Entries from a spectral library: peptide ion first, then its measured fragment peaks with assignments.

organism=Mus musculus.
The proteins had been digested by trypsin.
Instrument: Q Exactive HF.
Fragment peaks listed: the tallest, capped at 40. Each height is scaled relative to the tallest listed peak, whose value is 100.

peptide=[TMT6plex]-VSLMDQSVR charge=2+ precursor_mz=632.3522
-----
101.072 <4> (immonium Q)
104.053 <5> (immonium M)
110.072 <10>
112.087 <4> (immonium R-17)
158.093 <7> (y1-17)
159.113 <4>
173.128 <4>
173.150 <4>
175.119 <28> (y1)
175.156 <4>
176.160 <5>
186.153 <4>
187.108 <4>
188.160 <8>
230.170 <100> (intact tag)
244.093 <4>
257.161 <4> (y2-17)
301.243 <13> (a1)
315.260 <28>
329.238 <11> (b1)
343.254 <55>
361.220 <4> (y3)
376.276 <9>
416.271 <9> (b2)
428.343 <6>
456.339 <37>
471.266 <6> (y4-18)
472.253 <4> (y4-17)
489.278 <35> (y4)
527.376 <15>
529.355 <17> (b3)
545.387 <5>
614.408 <5>
660.396 <10> (b4)
775.424 <22> (b5)
903.480 <5> (b6)
935.463 <9> (y8)
1105.569 <9>
1106.571 <13>
1109.576 <9>
-----
Conf.: confident

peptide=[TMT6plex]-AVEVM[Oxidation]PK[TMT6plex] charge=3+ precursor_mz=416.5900
-----
102.056 <5> (immonium E)
110.072 <3>
120.081 <2>
166.086 <5>
175.119 <3>
176.160 <2>
183.113 <2>
188.160 <2>
227.175 <2>
230.170 <36> (intact tag)
237.168 <4> (y2^2)
242.161 <2>
273.213 <7> (a1)
278.687 <5>
287.192 <3>
301.207 <22> (b1)
346.229 <2>
372.281 <8> (a2)
374.225 <2>
375.273 <2>
376.276 <30> (y1)
386.260 <3>
387.256 <2>
388.260 <2>
395.254 <5> (precursor-64^3)
400.276 <31> (b2)
463.308 <4>
472.326 <3>
473.329 <64> (y2)
501.324 <16> (a3)
528.314 <3>
529.319 <100> (b3)
557.325 <2>
578.335 <5>
582.382 <9>
585.320 <9>
600.392 <8> (a4)
610.377 <3> (b4-18)
628.387 <24> (b4)
656.393 <3>
-----
Conf.: fairly confident

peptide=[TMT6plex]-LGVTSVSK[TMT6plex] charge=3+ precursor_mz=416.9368
-----
153.066 <4>
159.113 <15>
171.076 <5>
173.150 <4>
175.119 <9>
176.160 <4>
183.149 <7>
188.160 <4>
230.170 <56> (intact tag)
315.259 <10> (a1)
343.255 <20> (b1)
367.229 <10>
372.281 <4> (a2)
376.276 <38> (y1)
377.239 <6>
399.271 <3>
400.276 <74> (b2)
438.267 <11>
456.293 <4>
462.306 <5>
463.308 <100> (y2)
471.350 <23> (a3)
489.361 <12>
499.345 <41> (b3)
545.329 <8>
551.351 <4>
556.364 <6>
562.377 <11> (y3)
572.397 <4> (a4)
582.382 <20> (b4-18)
600.393 <18> (b4)
625.386 <3>
649.410 <6> (y4)
651.405 <6>
659.431 <8> (a5)
669.414 <21> (b5-18)
674.485 <4>
675.484 <6>
677.494 <3>
687.425 <11> (b5)
-----
Conf.: confident

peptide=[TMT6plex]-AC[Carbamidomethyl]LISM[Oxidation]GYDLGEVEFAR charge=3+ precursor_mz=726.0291
-----
120.081 <14> (immonium F)
136.076 <47> (immonium Y)
153.066 <8>
154.050 <9>
158.093 <10> (y1-17)
171.077 <7>
175.119 <32> (y1)
187.072 <9> (internal GE)
193.097 <12>
201.124 <12> (internal IS)
229.118 <14> (internal DL)
229.130 <9> (y2-17)
230.170 <29> (intact tag)
235.075 <15> (internal SM[Oxidation])
246.156 <7> (y2)
286.140 <11> (internal DLG)
292.096 <9> (internal SM[Oxidation]G)
301.207 <16> (b1)
376.200 <9> (y3-17)
376.276 <11>
393.225 <22> (y3)
415.183 <7> (internal DLGE)
433.244 <11> (a2)
461.238 <80> (b2)
473.293 <18>
522.268 <13> (y4)
525.286 <8>
546.328 <40> (a3)
574.323 <100> (b3)
621.336 <27> (y5)
659.412 <16> (a4)
687.407 <59> (b4)
750.379 <8> (y6)
756.429 <22> (b5-18)
774.440 <25> (b5)
807.401 <50> (y7)
914.496 <7> (b7-64)
920.485 <28> (y8)
978.497 <8> (b7)
1035.512 <21> (y9)
-----
Conf.: confident